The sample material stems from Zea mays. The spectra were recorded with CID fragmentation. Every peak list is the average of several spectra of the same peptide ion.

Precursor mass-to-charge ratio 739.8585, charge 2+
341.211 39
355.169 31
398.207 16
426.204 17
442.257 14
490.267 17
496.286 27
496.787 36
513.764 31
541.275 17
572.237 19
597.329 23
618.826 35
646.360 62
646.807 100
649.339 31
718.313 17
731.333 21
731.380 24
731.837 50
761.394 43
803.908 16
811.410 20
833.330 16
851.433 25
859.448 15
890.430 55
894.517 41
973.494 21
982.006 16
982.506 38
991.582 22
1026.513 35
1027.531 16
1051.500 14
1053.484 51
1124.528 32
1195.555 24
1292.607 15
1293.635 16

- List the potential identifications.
  WPAAYEDGVAMLR
Reliability: firm

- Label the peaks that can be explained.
  b3: 355.169
a4: 398.207
b4: 426.204
y4: 490.267
y6: 646.360
y12²⁺: 646.807
b6: 718.313
parent-NH3²⁺: 731.333
y7: 761.394
b7: 833.330
y8: 890.430
y9: 1053.484
y10: 1124.528
y11: 1195.555
y12: 1292.607

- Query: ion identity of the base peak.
  The m/z 646.807 peak is y12²⁺, meaning the last 12 residues (PAAYEDGVAMLR), charge 2+.

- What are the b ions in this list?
  b3, b4, b6 and b7.

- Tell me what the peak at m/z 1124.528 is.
  m/z 1124.528 is labelled y10, which refers to the last 10 residues (AYEDGVAMLR), charge 1+.

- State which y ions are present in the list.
  y4, y6, y7, y8, y9, y10, y11 and y12.